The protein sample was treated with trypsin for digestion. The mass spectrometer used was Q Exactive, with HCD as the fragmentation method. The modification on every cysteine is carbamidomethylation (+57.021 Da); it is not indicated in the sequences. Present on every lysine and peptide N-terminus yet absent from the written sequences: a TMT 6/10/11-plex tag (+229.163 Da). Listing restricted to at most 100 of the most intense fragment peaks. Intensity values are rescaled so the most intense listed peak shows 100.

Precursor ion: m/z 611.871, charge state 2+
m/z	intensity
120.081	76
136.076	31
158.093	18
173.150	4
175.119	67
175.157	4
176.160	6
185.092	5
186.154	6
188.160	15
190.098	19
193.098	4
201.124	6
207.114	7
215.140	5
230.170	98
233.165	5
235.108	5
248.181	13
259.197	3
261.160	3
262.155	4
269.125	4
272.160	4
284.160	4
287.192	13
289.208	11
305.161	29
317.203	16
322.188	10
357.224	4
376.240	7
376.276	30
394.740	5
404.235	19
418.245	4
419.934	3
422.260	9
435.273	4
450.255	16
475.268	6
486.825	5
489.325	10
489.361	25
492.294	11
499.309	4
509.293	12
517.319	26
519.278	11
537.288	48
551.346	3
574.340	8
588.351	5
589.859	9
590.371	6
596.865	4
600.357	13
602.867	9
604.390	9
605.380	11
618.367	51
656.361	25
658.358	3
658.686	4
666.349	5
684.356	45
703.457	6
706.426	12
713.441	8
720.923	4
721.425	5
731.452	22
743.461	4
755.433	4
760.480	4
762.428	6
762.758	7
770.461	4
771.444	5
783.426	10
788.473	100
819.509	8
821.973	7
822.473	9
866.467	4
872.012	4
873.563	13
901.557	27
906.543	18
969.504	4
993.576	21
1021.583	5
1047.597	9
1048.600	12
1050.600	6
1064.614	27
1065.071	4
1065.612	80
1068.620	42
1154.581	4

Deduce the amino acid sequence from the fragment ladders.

Neutral mass 1221.727 Da (precursor m/z 611.871, 2+).

y ladder (C-terminus first), start = water + proton (19.018):
y1 175.119: +156.101 = R
y2 322.188: +147.069 = F
y3 435.273: +113.085 = L/I
y4 492.294: +57.021 = G
y5 605.380: +113.086 = L/I
y6 706.426: +101.046 = T
y7 819.509: +113.083 = L/I
y8 906.543: +87.034 = S
Remaining mass between the last y ion and MH+: 316.19 = S with the terminal +229.16

b ions, from the N-terminus, starting at a proton (1.007):
b1 317.203: +316.196 = S with the terminal +229.16
b2 404.235: +87.032 = S
b3 517.319: +113.084 = L/I
b4 618.367: +101.048 = T
b5 731.452: +113.085 = L/I
b6 788.473: +57.021 = G
b7 901.557: +113.084 = L/I
From the final b ion to the whole peptide (MH+ minus water): 303.17 = a gap, perhaps F + R

The peptide in the match is SSLTLGLFR, at 1221.728 Da by calculation. The mass differences alone cannot distinguish L from I.

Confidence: high
Peak assignments: 788.473: b6; 230.170: whole tag; 120.081: F immonium; 175.119: y1; 618.367: b4; 305.161: y2-NH3; 901.557: b7; 517.319: b3; 731.452: b5; 404.235: b2; 906.543: y8; 158.093: y1-NH3; 317.203: b1; 600.357: b4-H2O; 873.563: a7; 706.426: y6; 289.208: a1; 605.380: y5; 492.294: y4; 322.188: y2; 489.325: a3; 602.867: parent-H2O²⁺; 713.441: b5-H2O; 819.509: y7; 376.240: a2; 201.124: internal SL; 590.371: a4; 703.457: a5; 475.268: y4-NH3; 588.351: y5-NH3; 215.140: internal LT; 233.165: internal LF-CO; 272.160: internal TLG; 418.245: y3-NH3; 435.273: y3; 770.461: b6-H2O; 760.480: a6; 499.309: b3-H2O; 261.160: internal LF